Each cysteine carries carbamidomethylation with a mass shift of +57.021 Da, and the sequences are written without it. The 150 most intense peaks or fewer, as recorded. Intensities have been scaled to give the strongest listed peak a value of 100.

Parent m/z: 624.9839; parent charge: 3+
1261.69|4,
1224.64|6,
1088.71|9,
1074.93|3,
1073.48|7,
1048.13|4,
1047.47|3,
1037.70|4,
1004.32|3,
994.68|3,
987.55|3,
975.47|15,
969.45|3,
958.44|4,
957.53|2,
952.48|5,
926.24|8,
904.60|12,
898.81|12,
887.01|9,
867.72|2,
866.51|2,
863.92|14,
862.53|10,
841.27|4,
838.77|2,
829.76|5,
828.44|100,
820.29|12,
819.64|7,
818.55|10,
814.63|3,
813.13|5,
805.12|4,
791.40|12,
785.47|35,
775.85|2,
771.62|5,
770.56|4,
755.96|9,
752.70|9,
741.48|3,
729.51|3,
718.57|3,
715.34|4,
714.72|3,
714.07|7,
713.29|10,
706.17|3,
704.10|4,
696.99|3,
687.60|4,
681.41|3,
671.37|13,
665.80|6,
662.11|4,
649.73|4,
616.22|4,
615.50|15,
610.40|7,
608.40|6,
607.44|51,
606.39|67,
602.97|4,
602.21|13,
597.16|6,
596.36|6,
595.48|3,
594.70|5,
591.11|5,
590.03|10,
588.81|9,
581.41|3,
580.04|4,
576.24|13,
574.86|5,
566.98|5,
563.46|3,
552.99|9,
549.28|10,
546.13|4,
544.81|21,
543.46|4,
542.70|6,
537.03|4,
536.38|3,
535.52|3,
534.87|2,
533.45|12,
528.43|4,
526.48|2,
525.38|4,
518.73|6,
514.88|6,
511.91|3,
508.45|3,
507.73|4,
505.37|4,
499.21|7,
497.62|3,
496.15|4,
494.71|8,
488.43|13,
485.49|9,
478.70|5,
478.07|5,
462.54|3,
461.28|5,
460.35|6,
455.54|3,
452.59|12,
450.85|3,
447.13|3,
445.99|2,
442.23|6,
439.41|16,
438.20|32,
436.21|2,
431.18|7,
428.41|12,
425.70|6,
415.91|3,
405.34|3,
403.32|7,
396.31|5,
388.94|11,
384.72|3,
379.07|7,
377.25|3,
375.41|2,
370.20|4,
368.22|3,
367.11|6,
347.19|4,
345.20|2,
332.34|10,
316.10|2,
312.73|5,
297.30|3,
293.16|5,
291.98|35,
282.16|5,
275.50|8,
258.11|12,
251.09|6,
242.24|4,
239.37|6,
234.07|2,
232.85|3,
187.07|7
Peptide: IM[Oxidation]SNEEAIAINQDPLAK
Certainty: 90%
Alternative assignments: nothing close
Chemical formula: C79H133N21O29S | Error: -0.0 ppm | Share of listed intensity explained: 26% | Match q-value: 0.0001 | Precursor neutral mass: 1871.930 Da | Order not shown by the fragments: I1-A7, Q12-D13, P14-L15
Assigned peaks: 428.41 is y4 | 452.59 is b8²⁺ | 485.49 is y9²⁺ | 488.43 is b9²⁺ | 544.81 is b10²⁺ | 602.21 is b11²⁺ | 671.37 is y6 | 785.47 is y7 | 791.40 is b7 | 828.44 is b15²⁺ | 863.92 is b16²⁺ | 898.81 is y8 | 904.60 is b8 | 975.47 is b9 | 1088.71 is b10

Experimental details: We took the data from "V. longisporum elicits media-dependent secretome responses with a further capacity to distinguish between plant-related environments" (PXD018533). The material is from Verticillium longisporum. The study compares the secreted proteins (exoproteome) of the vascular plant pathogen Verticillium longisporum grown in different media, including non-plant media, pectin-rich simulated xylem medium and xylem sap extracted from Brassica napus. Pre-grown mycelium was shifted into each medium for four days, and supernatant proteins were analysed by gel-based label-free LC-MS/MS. The proteins underwent trypsin digestion. Tandem mass spectra were obtained on LTQ Orbitrap Velos by means of CID fragmentation. MS2 resolution: low (0.5 m/z tolerance).